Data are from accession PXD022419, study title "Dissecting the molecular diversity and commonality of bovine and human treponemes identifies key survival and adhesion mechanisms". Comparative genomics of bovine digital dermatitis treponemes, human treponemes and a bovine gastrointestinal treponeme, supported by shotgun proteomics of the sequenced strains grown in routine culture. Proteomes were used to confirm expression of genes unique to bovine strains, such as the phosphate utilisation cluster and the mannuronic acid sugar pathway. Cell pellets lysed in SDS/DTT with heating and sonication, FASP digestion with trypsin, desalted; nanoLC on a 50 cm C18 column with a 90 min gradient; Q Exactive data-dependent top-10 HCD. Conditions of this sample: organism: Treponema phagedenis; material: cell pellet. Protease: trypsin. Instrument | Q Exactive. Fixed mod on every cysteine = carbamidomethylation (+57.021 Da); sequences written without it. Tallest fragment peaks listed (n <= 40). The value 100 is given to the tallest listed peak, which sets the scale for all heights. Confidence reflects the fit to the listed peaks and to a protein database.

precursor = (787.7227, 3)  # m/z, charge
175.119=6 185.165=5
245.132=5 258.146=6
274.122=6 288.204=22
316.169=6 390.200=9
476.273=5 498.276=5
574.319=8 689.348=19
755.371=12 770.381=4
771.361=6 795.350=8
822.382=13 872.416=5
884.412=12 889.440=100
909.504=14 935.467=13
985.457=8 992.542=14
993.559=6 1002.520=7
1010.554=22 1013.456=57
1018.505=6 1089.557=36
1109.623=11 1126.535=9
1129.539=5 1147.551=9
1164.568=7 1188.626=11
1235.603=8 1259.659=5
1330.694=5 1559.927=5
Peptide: LGRDPTDEEIATQLCWTVEK
Reliability: fairly high
Modified residues: only the fixed ones
Formula: C101H161N27O36S
Mass error: +6.1 ppm
Intensity explained: 32%
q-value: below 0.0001
From protein: RNA polymerase sigma factor RpoD (rpoD, A0A0B7GRD2)
Precursor neutral mass: 2360.146 Da
Residues the ladder does not order: L1-D7, T12-Q13, C15-W16, T17-K20
What each peak is:
175.119=6[n/a] 185.165=5[n/a]
245.132=5[n/a] 258.146=6[y2-H2O]
274.122=6[n/a] 288.204=22[n/a]
316.169=6[n/a] 390.200=9[n/a]
476.273=5[y4] 498.276=5[n/a]
574.319=8[n/a] 689.348=19[n/a]
755.371=12[b7] 770.381=4[b14^2+]
771.361=6[n/a] 795.350=8[n/a]
822.382=13[y6] 872.416=5[n/a]
884.412=12[b8] 889.440=100[n/a]
909.504=14[n/a] 935.467=13[y7]
985.457=8[b17-NH3^2+] 992.542=14[n/a]
993.559=6[n/a] 1002.520=7[n/a]
1010.554=22[n/a] 1013.456=57[b9]
1018.505=6[n/a] 1089.557=36[n/a]
1109.623=11[n/a] 1126.535=9[b10]
1129.539=5[n/a] 1147.551=9[y9-NH3]
1164.568=7[y9] 1188.626=11[n/a]
1235.603=8[y10] 1259.659=5[n/a]
1330.694=5[y11-H2O] 1559.927=5[n/a]